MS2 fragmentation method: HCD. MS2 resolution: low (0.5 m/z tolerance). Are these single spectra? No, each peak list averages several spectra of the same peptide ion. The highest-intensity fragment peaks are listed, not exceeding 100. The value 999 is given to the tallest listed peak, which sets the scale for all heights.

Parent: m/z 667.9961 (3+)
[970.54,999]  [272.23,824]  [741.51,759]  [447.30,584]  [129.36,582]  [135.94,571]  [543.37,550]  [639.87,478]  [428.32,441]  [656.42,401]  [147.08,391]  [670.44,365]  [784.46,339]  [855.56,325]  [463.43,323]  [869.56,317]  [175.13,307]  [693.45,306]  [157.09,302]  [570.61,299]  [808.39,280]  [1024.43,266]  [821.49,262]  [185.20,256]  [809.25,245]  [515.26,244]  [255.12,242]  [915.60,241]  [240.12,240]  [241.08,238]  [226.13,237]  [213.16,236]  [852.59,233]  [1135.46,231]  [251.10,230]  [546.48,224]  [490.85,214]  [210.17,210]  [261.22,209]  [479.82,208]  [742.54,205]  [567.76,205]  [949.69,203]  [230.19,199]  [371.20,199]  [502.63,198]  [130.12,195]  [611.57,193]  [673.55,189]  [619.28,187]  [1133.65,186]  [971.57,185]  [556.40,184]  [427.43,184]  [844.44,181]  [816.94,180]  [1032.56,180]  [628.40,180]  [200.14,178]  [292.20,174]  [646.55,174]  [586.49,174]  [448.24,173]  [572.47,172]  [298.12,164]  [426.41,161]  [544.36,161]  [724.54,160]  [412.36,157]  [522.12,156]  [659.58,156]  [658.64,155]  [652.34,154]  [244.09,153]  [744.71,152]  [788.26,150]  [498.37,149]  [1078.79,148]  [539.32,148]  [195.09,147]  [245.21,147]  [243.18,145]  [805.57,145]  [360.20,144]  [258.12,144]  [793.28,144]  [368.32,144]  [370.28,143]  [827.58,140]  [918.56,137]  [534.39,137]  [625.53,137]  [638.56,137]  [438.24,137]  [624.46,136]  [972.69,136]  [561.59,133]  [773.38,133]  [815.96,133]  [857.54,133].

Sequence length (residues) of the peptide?
17 residues long.

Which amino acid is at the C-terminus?
It is arginine (R).

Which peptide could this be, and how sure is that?
RQEEIQADYQANQGVPR (confidence 99%)

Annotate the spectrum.
175.13: y1+ +R | 272.23: y2+ +P | 428.32: y4+ +GV | 556.40: y5+ +Q | 670.44: y6+ +N | 741.51: y7+ +A | 869.56: y8+ +Q | 1032.56: y9+ +Y | 543.37: b4+ | 656.42: b5+ +I | 784.46: b6+ +Q | 855.56: b7+ +A | 970.54: b8+ +D | 1133.65: b9+ +Y | 157.09: y1-H2O+ | 539.32: y5-NH3+ | 628.40: a5+ | 371.20: y3+ or y7++ | 544.36: b4+ isotope | 742.54: y7+ isotope | 971.57: b8+ isotope

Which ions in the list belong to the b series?
b4, b5, b6, b7, b8 and b9.

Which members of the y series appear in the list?
y1, y2, y4, y5, y6, y7, y8 and y9.

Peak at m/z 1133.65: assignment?
For m/z 1133.65, the assignment is b9+: the first 9 residues (RQEEIQADY), charge 1+.

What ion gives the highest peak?
The ion observed at m/z 970.54 is b8+. It represents the first 8 residues (RQEEIQAD), charge 1+.